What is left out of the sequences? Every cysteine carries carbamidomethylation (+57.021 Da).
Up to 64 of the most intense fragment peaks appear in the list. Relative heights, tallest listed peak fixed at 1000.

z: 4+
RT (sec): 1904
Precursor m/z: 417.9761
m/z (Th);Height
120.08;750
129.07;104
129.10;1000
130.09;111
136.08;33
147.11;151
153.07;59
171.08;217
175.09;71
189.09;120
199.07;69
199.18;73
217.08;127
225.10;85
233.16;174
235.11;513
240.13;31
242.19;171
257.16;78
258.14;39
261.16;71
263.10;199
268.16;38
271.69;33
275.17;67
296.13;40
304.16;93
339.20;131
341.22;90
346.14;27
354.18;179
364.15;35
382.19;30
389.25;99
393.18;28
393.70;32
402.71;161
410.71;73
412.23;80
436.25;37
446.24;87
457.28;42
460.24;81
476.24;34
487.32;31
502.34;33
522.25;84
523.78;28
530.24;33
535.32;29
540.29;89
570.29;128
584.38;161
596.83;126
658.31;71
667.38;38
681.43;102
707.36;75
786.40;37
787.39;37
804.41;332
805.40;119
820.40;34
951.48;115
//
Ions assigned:
129.10 → y1-H2O
120.08 → imm. F
804.41 → y7
354.18 → y6 2+
402.71 → y7 2+
147.11 → y1
570.29 → y5
217.08 → b2
596.83 → y10 2+
189.09 → a2
951.48 → y8
130.09 → y1-NH3
389.25 → int(LKF)
540.29 → y9 2+
412.23 → y3
257.16 → y2-H2O
707.36 → y6
199.07 → b2-H2O
275.17 → y2
296.13 → int(HSA)
258.14 → y2-NH3
787.39 → y7-NH3
786.40 → y7-H2O
364.15 → b3
476.24 → y8 2+
502.34 → int(FILK)
393.70 → y7-H2O 2+
346.14 → b3-H2O
Proposed peptide: TDFILKFPHSAHQK (confident)
Mods: none | Monoisotopic mass: 1667.8784 Da | Precursor mass error: -1.8 ppm | Intensity explained: 56% | Organism: Homo sapiens | Order not fixed by the main ion series: T1-D2, S10-A11

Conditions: The sample is from Homo sapiens. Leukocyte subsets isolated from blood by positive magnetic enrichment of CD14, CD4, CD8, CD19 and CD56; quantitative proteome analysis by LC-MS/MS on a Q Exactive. Recorded for this sample: clinical group: rheumatoid arthritis; material: CD4+ T cells; method: LC-MS/MS Q Exactive. Fragmented using HCD.